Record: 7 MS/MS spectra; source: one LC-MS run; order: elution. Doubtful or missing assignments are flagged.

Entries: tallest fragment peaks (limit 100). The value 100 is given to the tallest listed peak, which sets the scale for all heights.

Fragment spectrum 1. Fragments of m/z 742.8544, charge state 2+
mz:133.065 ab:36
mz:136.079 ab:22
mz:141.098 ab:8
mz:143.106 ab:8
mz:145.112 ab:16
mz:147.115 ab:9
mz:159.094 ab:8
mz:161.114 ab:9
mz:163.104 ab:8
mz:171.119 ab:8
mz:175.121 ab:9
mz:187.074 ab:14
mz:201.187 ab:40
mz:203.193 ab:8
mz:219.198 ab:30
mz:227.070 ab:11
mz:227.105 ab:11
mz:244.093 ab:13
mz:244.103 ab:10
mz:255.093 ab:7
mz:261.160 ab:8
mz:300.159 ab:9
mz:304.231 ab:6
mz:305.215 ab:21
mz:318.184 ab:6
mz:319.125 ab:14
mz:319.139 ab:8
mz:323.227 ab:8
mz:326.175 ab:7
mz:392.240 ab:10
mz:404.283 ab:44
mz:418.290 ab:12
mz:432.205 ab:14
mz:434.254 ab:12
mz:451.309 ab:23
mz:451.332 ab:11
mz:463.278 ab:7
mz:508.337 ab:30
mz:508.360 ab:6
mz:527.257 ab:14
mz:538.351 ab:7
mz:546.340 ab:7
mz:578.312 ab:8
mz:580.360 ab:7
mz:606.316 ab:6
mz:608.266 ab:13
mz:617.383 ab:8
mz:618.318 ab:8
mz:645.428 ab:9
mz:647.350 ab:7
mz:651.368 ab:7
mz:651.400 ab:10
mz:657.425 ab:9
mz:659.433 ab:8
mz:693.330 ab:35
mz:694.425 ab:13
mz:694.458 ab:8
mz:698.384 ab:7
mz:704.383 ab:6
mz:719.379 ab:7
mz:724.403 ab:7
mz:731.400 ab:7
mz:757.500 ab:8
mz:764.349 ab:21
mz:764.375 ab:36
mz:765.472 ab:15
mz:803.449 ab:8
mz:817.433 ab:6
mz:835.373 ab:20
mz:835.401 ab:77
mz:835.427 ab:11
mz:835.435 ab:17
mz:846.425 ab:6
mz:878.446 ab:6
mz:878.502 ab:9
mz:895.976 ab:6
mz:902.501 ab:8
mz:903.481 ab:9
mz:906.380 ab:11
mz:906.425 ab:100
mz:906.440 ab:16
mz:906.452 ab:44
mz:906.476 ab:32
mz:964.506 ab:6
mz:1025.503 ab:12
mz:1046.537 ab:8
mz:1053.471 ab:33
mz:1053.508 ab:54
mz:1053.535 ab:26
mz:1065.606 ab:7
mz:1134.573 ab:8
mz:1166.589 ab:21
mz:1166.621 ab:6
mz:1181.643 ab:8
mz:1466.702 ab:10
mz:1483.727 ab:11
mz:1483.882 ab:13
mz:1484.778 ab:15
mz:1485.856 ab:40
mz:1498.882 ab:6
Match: (+304.21)-SADDAAAFIGEN
Estimated confidence: almost certain, 99%
Precursor mass error: -10.4 ppm
Bond coverage: 9 of 11
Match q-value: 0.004
Precursor neutral mass: 1483.694 Da
Termini: one end was not made by the enzyme
Order not shown by the fragments: G10-N12
Peak assignments: 319.125 y3, 432.205 y4, 392.240 b1, 463.278 b2, 578.312 b3, 693.330 b4, 764.375 b5, 835.401 b6, 906.452 b7, 1053.508 b8, 1166.589 b9, 244.093 y2-H2O, 878.446 a7

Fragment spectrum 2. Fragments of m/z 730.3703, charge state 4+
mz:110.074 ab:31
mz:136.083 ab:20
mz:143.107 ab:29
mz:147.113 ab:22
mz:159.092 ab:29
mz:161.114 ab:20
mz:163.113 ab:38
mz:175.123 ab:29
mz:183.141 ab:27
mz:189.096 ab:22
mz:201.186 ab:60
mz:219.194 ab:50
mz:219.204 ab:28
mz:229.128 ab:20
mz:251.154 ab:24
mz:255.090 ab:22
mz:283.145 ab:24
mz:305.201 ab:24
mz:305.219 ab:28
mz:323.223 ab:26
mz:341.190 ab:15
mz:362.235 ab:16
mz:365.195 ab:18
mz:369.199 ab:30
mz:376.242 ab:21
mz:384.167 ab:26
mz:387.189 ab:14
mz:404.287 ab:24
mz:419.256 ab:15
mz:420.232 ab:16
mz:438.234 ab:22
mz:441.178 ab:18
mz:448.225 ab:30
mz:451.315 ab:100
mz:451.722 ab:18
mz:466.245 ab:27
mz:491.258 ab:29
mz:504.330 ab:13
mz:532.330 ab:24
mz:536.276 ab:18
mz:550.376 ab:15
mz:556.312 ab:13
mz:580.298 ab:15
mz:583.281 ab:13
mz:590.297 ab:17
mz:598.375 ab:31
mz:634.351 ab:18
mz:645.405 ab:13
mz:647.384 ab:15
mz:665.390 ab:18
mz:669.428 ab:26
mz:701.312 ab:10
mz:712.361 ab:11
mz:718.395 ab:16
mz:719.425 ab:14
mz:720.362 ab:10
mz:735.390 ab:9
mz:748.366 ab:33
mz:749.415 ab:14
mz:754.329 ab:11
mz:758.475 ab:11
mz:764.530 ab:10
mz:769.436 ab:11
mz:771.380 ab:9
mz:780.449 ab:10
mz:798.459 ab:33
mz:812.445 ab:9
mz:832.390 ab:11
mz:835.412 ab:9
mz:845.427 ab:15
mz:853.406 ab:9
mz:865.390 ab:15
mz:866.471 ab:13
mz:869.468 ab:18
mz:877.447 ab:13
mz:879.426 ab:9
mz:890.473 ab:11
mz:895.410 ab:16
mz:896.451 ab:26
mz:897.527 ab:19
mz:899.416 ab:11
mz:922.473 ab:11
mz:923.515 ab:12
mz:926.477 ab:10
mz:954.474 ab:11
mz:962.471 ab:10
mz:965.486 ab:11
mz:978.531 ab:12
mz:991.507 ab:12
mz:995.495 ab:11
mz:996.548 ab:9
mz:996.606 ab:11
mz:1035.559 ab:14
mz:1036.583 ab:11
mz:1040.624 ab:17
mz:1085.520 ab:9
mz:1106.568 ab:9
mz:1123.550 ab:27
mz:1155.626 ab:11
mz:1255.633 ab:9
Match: LHGGTPANFLDVGGNASEGQVVEAFK(+304.21)
Estimated confidence: highly likely, 90%
Precursor mass error: -12.2 ppm
Bond coverage: 12 of 25
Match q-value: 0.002
Precursor neutral mass: 2917.452 Da
Order not shown by the fragments: L1-H2, P6-N8, L10-D11, V12-Q20
Peak assignments: 451.315 y1, 598.375 y2, 669.428 y3, 798.459 y4, 897.527 y5, 996.606 y6, 251.154 b2, 365.195 b4, 466.245 b5, 748.366 b8, 448.225 b9^2+, 1123.550 b11, 780.449 y4-H2O, 877.447 b9-H2O, 991.507 b10-NH3, 110.074 immonium H

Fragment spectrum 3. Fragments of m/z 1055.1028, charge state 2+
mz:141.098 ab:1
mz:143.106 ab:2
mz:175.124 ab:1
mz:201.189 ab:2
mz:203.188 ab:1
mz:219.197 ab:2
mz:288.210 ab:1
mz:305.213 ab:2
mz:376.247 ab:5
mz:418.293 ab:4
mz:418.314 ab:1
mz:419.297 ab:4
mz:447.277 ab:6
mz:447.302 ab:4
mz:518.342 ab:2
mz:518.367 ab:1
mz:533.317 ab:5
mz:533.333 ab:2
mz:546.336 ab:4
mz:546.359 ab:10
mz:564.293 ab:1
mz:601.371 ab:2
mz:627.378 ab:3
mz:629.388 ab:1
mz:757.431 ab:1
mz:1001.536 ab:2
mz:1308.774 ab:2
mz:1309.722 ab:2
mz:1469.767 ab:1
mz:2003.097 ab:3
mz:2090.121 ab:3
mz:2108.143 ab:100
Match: (+304.21)-SGDLYIADAYLGLK(+304.21) with an M+2 precursor
Estimated confidence: about even, 40%
Not ruled out: (+304.21)-LDYHVISAYILPMIR with an M+1 precursor, less likely, 20%; something else, about even, 40%
Precursor neutral mass: 2108.191 Da (M+2 peak)
Peak assignments (first sequence): 564.293 b3, 533.317 y7-H2O^2+, 305.213 cleaved tag

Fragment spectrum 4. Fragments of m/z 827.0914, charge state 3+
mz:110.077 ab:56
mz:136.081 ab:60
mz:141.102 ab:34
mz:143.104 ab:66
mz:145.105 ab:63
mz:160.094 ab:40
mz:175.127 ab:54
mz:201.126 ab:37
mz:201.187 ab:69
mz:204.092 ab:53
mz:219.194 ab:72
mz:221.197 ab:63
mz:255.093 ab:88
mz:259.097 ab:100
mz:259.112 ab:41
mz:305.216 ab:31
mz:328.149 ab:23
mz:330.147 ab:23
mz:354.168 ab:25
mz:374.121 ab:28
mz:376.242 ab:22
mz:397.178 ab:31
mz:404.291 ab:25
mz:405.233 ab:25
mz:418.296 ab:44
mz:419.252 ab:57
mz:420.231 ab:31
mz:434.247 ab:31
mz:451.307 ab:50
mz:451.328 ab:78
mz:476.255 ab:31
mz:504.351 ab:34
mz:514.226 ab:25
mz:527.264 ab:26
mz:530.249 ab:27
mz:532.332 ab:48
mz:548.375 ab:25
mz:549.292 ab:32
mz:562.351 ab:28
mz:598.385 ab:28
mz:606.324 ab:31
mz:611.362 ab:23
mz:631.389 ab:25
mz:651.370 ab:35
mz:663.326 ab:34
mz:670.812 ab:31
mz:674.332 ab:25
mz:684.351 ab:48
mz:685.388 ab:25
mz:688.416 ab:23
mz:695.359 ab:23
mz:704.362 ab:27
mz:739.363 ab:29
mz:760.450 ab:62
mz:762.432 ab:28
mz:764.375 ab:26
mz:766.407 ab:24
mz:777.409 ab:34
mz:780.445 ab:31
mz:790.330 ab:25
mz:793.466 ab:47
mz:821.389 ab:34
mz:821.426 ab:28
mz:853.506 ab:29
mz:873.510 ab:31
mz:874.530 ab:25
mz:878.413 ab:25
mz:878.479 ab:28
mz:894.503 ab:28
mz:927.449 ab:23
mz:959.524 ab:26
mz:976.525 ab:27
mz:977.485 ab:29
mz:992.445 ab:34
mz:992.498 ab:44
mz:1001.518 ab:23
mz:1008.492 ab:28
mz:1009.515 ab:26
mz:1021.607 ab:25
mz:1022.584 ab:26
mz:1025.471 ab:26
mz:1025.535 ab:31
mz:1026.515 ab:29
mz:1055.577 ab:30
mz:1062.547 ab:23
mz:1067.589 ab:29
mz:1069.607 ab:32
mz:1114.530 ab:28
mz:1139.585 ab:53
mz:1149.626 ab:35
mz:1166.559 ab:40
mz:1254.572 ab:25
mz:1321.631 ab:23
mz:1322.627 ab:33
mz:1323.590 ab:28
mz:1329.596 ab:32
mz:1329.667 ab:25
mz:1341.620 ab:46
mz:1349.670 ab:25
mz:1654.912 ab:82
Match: (+304.21)-NLVELFEYGMGVHHAGMLR with an M+2 precursor
Estimated confidence: more likely than not, 65%
Not ruled out: something else, less likely, 35%
Precursor neutral mass: 2478.252 Da (M+2 peak)
Peak assignments: 476.255 y4, 684.351 y6, 821.426 y7, 977.485 y9, 419.252 b1, 532.332 b2, 760.450 b4, 873.510 b5, 1149.626 b7, 1001.518 b15^2+, 992.498 b15-H2O^2+, 504.351 a2

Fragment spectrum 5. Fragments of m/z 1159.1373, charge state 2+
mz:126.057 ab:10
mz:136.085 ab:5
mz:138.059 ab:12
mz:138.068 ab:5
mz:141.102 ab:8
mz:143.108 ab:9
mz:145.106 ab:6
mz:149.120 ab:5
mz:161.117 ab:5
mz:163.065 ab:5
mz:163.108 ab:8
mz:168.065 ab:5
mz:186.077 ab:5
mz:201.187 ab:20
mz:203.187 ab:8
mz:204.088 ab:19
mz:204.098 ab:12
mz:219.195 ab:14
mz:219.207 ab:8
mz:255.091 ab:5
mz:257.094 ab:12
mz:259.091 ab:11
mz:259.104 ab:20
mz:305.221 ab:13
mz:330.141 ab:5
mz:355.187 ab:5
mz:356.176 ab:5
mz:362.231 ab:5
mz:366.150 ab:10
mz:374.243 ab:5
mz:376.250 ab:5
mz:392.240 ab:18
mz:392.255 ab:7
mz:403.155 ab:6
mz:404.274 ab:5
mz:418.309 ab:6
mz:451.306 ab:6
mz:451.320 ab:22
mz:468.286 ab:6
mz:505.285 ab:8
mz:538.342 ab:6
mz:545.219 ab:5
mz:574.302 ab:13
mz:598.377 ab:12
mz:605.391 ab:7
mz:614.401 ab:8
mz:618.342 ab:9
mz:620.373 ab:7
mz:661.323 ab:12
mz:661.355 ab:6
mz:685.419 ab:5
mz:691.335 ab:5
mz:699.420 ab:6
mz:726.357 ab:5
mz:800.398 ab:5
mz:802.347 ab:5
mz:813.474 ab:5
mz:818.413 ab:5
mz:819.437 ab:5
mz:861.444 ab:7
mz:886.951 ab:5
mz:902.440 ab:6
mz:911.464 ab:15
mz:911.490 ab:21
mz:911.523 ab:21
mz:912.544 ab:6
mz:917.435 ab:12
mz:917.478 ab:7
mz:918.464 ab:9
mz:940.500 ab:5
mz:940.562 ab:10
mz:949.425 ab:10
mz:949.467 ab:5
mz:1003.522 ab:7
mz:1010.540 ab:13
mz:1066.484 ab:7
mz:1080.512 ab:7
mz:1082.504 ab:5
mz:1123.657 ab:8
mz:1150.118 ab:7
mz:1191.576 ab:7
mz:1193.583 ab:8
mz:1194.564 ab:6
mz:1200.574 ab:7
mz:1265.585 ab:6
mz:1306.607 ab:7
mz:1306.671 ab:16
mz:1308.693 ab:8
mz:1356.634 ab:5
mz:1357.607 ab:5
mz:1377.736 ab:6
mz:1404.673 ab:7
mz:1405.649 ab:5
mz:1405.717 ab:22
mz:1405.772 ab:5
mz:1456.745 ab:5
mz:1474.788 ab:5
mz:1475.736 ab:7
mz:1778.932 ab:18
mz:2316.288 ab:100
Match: (+304.21)-SPEEAMMILVPEAYK(+304.21) with an M+1 precursor
Estimated confidence: almost certain, 99%
Bond coverage: 10 of 14
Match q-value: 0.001
Precursor neutral mass: 2316.260 Da (M+1 peak)
Order not shown by the fragments: P2-E3, E4-A5, P11-E12, A13-Y14
Peak assignments: 451.320 y1, 685.419 y3, 911.523 y5, 1123.657 y7, 392.240 b1, 618.342 b3, 818.413 b5, 949.467 b6, 1080.512 b7, 1193.583 b8, 1306.671 b9, 1405.717 b10, 800.398 b5-H2O, 1377.736 a10, 1150.118 precursor-NH3^2+

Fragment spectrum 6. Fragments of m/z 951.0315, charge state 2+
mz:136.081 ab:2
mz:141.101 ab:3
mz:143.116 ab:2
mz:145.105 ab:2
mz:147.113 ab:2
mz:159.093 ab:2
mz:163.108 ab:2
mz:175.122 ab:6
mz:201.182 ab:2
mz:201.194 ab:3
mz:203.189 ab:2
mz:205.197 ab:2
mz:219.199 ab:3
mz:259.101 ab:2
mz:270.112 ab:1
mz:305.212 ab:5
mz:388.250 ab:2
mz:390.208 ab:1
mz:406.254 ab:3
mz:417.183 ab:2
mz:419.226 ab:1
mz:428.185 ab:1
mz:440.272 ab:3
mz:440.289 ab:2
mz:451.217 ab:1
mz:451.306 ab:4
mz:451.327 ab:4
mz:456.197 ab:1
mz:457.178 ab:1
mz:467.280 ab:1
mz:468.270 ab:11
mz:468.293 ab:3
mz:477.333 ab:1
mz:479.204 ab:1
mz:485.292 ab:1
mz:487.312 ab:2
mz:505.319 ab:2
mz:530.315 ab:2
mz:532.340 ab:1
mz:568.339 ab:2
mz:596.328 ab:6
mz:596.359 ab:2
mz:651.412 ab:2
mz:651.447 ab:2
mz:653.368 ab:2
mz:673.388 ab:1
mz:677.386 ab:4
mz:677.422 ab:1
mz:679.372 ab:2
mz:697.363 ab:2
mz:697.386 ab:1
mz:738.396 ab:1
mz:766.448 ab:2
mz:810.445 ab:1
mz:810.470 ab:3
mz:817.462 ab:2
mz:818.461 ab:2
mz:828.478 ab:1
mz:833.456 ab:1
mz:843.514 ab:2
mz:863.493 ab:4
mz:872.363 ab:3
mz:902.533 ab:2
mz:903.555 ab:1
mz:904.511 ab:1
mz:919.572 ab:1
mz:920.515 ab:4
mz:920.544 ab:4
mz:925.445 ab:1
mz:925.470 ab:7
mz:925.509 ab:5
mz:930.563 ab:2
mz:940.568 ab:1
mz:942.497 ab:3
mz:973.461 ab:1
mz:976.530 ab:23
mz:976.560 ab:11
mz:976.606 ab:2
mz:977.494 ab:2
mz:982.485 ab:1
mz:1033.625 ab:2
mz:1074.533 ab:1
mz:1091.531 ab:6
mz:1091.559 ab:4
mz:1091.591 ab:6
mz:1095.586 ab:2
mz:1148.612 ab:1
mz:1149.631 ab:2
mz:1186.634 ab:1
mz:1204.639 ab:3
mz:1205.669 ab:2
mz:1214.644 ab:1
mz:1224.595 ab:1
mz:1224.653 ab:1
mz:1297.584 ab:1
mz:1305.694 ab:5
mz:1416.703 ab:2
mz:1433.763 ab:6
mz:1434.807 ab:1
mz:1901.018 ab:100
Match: (+304.21)-YQTLN(+0.98)GIEFLLER
Estimated confidence: about even, 55%
Not ruled out: something else, about even, 45%
Precursor neutral mass: 1900.048 Da
Peak assignments: 175.122 y1, 677.386 y5, 976.560 y8, 1091.559 y9, 1204.639 y10, 1305.694 y11, 653.368 y11^2+, 1433.763 y12, 468.270 b1, 596.328 b2, 697.386 b3, 810.470 b4, 925.509 b5, 1095.586 b7, 1224.653 b8, 1074.533 y9-NH3, 1186.634 y10-H2O, 679.372 b3-H2O, 440.289 a1, 568.339 a2, 942.497 precursor-NH3^2+, 305.212 cleaved tag

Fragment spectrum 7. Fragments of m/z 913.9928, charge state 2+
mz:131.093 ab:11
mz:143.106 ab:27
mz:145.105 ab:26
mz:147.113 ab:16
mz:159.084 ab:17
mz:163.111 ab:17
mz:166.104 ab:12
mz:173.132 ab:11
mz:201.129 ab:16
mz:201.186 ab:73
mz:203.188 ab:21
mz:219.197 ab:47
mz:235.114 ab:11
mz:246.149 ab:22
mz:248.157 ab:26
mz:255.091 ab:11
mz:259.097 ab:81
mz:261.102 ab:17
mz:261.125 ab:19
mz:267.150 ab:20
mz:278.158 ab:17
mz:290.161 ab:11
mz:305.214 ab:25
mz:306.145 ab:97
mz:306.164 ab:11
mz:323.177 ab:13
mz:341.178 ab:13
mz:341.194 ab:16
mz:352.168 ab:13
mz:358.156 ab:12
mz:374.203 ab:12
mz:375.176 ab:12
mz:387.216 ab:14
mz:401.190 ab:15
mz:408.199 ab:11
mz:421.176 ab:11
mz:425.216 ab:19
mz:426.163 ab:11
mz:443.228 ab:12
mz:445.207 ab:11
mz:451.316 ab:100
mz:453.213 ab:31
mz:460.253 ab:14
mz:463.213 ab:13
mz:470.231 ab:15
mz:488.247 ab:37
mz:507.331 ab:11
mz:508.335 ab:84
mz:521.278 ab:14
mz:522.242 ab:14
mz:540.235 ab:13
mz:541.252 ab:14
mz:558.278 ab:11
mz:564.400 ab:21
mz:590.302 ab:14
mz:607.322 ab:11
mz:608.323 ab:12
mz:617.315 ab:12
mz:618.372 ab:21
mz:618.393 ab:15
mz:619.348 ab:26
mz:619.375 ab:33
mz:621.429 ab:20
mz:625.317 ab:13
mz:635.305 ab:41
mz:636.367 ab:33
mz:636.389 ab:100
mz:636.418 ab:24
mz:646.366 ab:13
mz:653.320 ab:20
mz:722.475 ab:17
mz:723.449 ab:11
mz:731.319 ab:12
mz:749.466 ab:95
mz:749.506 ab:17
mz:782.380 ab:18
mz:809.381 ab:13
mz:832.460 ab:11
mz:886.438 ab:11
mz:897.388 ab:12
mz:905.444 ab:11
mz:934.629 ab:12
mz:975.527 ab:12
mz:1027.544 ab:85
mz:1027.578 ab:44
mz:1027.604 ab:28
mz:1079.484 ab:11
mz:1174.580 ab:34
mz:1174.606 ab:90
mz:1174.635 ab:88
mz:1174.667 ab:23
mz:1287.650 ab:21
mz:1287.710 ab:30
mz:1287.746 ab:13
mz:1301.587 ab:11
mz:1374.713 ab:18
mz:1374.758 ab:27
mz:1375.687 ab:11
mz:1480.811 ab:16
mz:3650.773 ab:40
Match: TGFFSLFDYIQGK(+304.21)
Estimated confidence: almost certain, 99%
Precursor mass error: +8.4 ppm
Bond coverage: 9 of 12
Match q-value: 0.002
Precursor neutral mass: 1825.971 Da
Order not shown by the fragments: T1-F3, D8-Y9
Peak assignments: 451.316 y1, 508.335 y2, 636.389 y3, 749.466 y4, 1027.578 y6, 1174.635 y7, 1287.710 y8, 1374.758 y9, 306.145 b3, 453.213 b4, 540.235 b5, 653.320 b6, 619.375 y3-NH3, 522.242 b5-H2O, 635.305 b6-H2O, 782.380 b7-H2O, 1301.587 b11-H2O, 425.216 a4, 426.163 internal FDY, 463.213 internal SLFD

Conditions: Species sampled: Arachis hypogaea. Proteins were proteolysed with trypsin. The spectra were recorded on TripleTOF 5600.